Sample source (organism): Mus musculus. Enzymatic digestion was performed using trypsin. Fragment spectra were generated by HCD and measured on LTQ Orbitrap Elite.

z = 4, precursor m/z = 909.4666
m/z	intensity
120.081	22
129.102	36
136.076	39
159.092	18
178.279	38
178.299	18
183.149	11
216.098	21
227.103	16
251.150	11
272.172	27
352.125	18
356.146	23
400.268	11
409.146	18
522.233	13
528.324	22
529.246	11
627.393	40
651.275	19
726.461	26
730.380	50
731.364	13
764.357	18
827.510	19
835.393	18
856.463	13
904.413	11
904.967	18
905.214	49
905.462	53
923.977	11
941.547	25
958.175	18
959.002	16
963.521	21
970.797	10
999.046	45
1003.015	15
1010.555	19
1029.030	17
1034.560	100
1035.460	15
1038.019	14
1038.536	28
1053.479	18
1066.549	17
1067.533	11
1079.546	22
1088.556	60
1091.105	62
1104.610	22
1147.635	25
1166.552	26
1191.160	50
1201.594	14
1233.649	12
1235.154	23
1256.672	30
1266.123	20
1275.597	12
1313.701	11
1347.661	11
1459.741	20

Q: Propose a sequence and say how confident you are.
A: [+42.0106]-GDHGLELASMIPALRELASATPEEYNTVVQKPR
Probability: 0.99

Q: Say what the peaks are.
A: 272.172 y2+ | 400.268 y3+ | 528.324 y4+ | 627.393 y5+ | 726.461 y6+ | 827.510 y7+ | 941.547 y8+ | 1104.610 y9+ | 1233.649 y10+ | 1459.741 y12+ | 730.380 y12++ | 1235.154 y22++ | 1038.536 y28+++ | 352.125 b3+ | 409.146 b4+ | 522.233 b5+ | 651.275 b6+ | 764.357 b7+ | 835.393 b8+ | 1053.479 b10+ | 1166.552 b11+ | 959.002 b18++ | 1038.019 b20++ | 1088.556 b21++ | 1201.594 b23++ | 1266.123 b24++ | 1347.661 b25++ | 904.413 b9-H2O+ | 1035.460 b10-H2O+ | 1029.030 b20-H2O++ | 1079.546 b21-H2O++ | 904.967 parent-H2O++++ | 905.214 parent-NH3++++ | 216.098 internal-NT | 227.103 internal-PE | 356.146 internal-PEE | 136.076 imm. Y | 905.462 parent-NH3++++ isotope

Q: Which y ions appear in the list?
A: y2, y3, y4, y5, y6, y7, y8, y9, y10, y12, y22 and y28.